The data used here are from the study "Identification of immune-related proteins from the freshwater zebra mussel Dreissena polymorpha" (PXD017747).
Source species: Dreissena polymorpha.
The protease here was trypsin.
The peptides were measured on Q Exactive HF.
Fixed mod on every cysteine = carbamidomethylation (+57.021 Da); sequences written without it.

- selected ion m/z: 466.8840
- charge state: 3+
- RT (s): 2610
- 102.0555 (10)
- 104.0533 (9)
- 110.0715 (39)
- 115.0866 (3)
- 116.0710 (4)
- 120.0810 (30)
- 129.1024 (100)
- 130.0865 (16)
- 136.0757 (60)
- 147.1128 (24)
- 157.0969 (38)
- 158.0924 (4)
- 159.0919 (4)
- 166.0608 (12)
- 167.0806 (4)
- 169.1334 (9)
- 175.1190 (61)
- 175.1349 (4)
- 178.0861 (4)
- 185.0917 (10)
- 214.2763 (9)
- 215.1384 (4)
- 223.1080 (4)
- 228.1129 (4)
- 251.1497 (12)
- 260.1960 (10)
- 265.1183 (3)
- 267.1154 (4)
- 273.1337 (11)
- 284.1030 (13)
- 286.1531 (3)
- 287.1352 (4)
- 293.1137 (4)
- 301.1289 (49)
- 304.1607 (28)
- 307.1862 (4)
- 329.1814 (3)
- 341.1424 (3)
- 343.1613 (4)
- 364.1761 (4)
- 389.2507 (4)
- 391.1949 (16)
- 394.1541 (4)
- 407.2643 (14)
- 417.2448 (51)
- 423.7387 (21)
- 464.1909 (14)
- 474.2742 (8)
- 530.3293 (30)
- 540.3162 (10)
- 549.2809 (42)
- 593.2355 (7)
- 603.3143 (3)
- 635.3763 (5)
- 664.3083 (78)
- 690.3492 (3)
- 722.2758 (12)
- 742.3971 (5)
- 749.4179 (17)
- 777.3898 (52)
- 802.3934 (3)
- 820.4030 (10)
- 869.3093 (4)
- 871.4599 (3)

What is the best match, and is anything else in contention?
YHYEEM[Oxidation]LLER (near certain)

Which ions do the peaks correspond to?
| m/z | ion |
|---|---|
| 175.1190 | y(1) +R |
| 304.1607 | y(2) +E |
| 417.2448 | y(3) +L |
| 530.3293 | y(4) +L |
| 301.1289 | b(2) +YH |
| 464.1909 | b(3) +Y |
| 593.2355 | b(4) +E |
| 722.2758 | b(5) +E |
| 869.3093 | b(6) +M[Oxidation] |
| 158.0924 | y(1)-NH3 |
| 286.1531 | y(2)-H2O |
| 287.1352 | y(2)-NH3 |
| 273.1337 | a(2) |
| 102.0555 | E immonium |
| 104.0533 | M immonium |
| 110.0715 | H immonium |
| 136.0757 | Y immonium |

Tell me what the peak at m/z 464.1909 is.
m/z 464.1909 is labelled b(3), which refers to the first 3 residues (YHY), charge 1+.

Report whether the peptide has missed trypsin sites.
None were missed.